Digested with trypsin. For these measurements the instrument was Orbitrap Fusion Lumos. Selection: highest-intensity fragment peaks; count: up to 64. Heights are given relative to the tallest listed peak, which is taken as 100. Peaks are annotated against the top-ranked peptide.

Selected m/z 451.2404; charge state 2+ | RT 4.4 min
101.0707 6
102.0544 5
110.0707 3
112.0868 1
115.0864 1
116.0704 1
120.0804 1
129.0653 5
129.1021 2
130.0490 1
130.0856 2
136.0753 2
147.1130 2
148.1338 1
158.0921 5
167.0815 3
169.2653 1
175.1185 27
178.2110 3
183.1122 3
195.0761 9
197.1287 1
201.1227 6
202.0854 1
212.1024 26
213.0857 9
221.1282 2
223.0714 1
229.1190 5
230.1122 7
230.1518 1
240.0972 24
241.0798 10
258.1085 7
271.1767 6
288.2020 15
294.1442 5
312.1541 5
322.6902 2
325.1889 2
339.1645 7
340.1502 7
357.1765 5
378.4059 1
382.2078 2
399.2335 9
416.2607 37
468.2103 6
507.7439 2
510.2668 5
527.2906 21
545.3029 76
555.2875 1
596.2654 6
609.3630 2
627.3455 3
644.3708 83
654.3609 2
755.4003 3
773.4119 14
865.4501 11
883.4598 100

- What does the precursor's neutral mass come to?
  900.466 Da, i.e. (m/z − 1.00728) × 2.

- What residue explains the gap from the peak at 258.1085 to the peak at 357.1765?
  That is a gap of 99.0680, so it matches valine (V) (residue mass 99.0684).

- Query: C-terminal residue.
  The residue is arginine (R).

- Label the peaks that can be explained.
  - 175.1185: y1 +R
- 288.2020: y2 +L
- 416.2607: y3 +Q
- 545.3029: y4 +E
- 644.3708: y5 +V
- 322.6902: y5++
- 773.4119: y6 +E
- 258.1085: b2 +QE
- 357.1765: b3 +V
- 158.0921: y1-NH3
- 271.1767: y2-NH3
- 399.2335: y3-NH3
- 527.2906: y4-H2O
- 627.3455: y5-NH3
- 755.4003: y6-H2O
- 240.0972: b2-H2O
- 241.0798: b2-NH3
- 339.1645: b3-H2O
- 340.1502: b3-NH3
- 468.2103: b4-H2O
- 596.2654: b5-H2O
- 101.0707: a1
- 230.1122: a2
- 201.1227: int. EV-CO
- 229.1190: int. EV
- 102.0544: Imm-E
- 112.0868: Imm-R-NH3

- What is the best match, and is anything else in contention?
  QEVEQLR (firm, 99%)

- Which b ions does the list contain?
  b2 and b3.